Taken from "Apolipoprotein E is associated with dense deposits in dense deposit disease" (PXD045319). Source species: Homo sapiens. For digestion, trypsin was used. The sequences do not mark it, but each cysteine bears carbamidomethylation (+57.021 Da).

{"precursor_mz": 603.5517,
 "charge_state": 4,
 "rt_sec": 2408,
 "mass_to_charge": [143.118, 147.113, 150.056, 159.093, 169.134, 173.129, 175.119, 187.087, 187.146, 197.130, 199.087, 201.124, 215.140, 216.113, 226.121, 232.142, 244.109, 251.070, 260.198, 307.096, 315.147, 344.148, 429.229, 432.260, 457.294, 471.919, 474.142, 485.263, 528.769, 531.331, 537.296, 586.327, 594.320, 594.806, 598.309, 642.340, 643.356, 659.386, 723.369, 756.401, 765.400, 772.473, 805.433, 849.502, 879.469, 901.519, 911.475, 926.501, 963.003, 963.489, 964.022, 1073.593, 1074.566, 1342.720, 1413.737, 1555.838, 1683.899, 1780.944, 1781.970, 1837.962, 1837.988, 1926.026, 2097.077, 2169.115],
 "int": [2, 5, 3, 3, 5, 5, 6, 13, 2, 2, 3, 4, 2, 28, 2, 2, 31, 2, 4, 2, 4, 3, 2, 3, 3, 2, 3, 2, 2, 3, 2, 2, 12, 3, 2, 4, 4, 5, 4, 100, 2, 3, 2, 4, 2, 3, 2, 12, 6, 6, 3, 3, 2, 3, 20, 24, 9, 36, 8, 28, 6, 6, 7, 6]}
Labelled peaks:
175.12,y1
457.29,y4
586.33,y5
643.36,y6
756.40,y7
926.50,y9
1073.59,y10
537.30,y10^2
1342.72,y13
1555.84,y15
1683.90,y16
1780.94,y17
594.32,y17^3
1837.96,y18
963.00,y19^2
642.34,y19^3
2097.08,y21
723.37,y22^3
244.11,b2
315.15,b3
528.77,y10-NH3^2
216.11,a2
226.12,int PQ
159.09,Imm-W
Sequence: GWAGDSGPQGRP[Oxidation]GVFGLP[Oxidation]GEKGPR - medium
Observed mass: 2410.178 Da